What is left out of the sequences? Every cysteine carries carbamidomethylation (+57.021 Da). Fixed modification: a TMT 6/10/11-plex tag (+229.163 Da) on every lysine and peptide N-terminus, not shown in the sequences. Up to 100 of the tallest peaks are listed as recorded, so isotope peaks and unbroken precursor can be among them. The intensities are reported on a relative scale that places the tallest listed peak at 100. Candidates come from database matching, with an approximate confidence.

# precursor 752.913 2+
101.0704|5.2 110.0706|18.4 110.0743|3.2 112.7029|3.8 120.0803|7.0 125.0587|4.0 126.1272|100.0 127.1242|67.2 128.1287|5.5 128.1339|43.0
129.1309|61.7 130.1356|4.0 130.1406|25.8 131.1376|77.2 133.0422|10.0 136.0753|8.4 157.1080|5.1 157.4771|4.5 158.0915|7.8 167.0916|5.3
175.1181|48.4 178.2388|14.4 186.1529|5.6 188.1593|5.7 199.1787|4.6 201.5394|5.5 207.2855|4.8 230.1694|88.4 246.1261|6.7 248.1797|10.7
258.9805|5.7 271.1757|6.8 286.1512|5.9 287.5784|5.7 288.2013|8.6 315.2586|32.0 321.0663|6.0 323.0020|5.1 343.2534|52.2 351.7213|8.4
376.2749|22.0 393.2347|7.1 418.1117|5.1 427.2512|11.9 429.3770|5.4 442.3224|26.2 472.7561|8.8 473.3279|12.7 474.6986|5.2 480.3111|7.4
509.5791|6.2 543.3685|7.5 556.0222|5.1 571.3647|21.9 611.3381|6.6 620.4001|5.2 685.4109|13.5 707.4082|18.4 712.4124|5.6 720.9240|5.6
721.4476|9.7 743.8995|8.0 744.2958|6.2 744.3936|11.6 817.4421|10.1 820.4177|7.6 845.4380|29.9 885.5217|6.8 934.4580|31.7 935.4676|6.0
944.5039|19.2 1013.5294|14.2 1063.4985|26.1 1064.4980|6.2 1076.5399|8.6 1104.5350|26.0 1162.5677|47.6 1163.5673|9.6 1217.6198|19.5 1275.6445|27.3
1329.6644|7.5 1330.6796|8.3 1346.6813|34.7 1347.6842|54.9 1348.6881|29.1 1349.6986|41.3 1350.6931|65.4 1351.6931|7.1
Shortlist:
* LVENCVCLLR (prob. 99%)
Calculated mass: 1503.8104 Da
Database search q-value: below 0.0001
Organism: Felis catus
Fragment assignments:
126.1272  reporter ion
127.1242  reporter ion
128.1287  reporter ion
128.1339  reporter ion
129.1309  reporter ion
130.1356  reporter ion
130.1406  reporter ion
131.1376  reporter ion
133.0422  immonium C(cam)
157.1080  y1-H2O
158.0915  y1-NH3
175.1181  y1
230.1694  tag ion
271.1757  y2-NH3
288.2013  y2
315.2586  a1
343.2534  b1
442.3224  b2
543.3685  a3
571.3647  b3
685.4109  b4
743.8995  p-H2O++
744.3936  p-NH3++
817.4421  a5
820.4177  y6
845.4380  b5
934.4580  y7
935.4676  y7 isotope
944.5039  b6
1063.4985  y8
1064.4980  y8 isotope
1076.5399  a7
1104.5350  b7
1162.5677  y9
1163.5673  y9 isotope
1217.6198  b8

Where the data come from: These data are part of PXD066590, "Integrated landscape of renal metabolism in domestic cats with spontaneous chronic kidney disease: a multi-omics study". Sample origin: Felis catus. Sample conditions: material: kidney cortex. The protease here was trypsin. Instrument | Orbitrap Fusion Lumos.